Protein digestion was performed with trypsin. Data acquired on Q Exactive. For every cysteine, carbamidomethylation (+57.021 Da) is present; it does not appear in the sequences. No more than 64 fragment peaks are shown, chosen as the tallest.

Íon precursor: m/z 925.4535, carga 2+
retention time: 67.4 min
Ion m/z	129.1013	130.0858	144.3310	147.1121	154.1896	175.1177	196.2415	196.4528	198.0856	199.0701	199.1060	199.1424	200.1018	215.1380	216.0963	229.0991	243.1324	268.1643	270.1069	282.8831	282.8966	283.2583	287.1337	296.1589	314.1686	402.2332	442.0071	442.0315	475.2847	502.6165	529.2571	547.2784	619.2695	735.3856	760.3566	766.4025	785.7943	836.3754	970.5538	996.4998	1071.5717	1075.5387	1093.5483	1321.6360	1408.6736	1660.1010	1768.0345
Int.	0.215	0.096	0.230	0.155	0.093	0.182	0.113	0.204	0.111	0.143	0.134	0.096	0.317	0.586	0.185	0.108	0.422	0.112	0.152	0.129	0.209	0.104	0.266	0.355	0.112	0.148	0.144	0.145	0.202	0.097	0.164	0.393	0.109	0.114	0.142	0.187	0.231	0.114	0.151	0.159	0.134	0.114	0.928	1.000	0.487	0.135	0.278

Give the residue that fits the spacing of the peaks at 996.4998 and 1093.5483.
Gap: 97.0485 | Match: proline (P) | Residue mass: 97.0528

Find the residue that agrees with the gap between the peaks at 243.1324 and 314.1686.
Gap 71.0362: alanine (A), residue mass 71.0371.

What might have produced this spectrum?
EIAQSPMPTEYQGATVK (firm, 99%)

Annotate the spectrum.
{"147.1121": "y1", "475.2847": "y5", "766.4025": "y7", "996.4998": "y9", "1093.5483": "y10", "547.2784": "y10^2+", "1321.6360": "y12", "1408.6736": "y13", "243.1324": "b2", "314.1686": "b3", "529.2571": "b5", "129.1013": "y1-H2O", "130.0858": "y1-NH3", "1075.5387": "y10-H2O", "760.3566": "y14-NH3^2+", "296.1589": "b3-H2O", "215.1380": "a2", "198.0856": "internal QS-H2O", "199.1060": "internal PT", "200.1018": "internal AQ", "216.0963": "internal QS", "229.0991": "internal PM", "287.1337": "internal AQS", "619.2695": "internal PTEYQ"}

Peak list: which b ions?
b2, b3 and b5.

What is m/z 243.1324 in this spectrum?
What appears at m/z 243.1324 is b2, namely the first 2 residues (EI), charge 1+.

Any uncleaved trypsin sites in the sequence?
There are none.